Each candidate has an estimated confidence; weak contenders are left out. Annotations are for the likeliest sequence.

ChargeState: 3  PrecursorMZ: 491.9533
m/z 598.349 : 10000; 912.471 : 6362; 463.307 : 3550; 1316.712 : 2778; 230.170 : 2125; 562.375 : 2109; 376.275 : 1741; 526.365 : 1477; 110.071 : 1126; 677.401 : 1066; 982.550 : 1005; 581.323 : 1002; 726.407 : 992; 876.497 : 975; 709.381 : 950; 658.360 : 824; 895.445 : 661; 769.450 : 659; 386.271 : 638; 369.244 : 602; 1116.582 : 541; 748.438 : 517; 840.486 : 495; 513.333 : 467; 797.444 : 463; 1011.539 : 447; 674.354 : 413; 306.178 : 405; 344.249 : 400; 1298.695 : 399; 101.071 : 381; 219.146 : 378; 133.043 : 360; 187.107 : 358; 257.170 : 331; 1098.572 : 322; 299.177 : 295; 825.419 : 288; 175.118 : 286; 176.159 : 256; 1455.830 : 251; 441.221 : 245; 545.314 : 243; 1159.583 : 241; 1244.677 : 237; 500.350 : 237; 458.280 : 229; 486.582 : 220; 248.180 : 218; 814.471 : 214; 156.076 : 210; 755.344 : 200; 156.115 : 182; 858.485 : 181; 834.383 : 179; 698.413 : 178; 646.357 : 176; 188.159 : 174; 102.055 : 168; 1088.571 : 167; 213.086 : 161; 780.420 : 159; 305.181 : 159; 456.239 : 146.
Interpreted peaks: 101.071 -> imm. Q, 187.107 -> internal-VS, 213.086 -> internal-PD, 230.170 -> whole tag, 376.275 -> y1, 386.271 -> b1, 463.307 -> y2, 562.375 -> y3, 581.323 -> b3-NH3, 598.349 -> b3, 677.401 -> y4, 698.413 -> a4, 709.381 -> b4-NH3, 726.407 -> b4, 748.438 -> y5, 769.450 -> a5, 780.420 -> b5-NH3, 797.444 -> b5, 858.485 -> y6-H2O, 876.497 -> y6, 895.445 -> b6-NH3, 912.471 -> b6, 1011.539 -> b7, 1088.571 -> y8, 1098.572 -> b8
Best match: [TMT6plex]-RPDQADVSK[TMT6plex] - 0.99
Mass error: +1.9 ppm
Explained intensity: 68%
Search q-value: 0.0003
From protein: Acylglycerol kinase, mitochondrial (NEMVEDRAFT_v1g242625, A7S3K0)
Protein positions: 142-150
Organism: Nematostella vectensis
Precursor neutral mass: 1472.838 Da

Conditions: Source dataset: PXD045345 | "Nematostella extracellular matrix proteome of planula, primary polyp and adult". Sample organism: Nematostella vectensis. Sample conditions: material: decellularized mesoglea (extracellular matrix). The peptides result from digestion with trypsin. What were the spectra measured on? Q Exactive.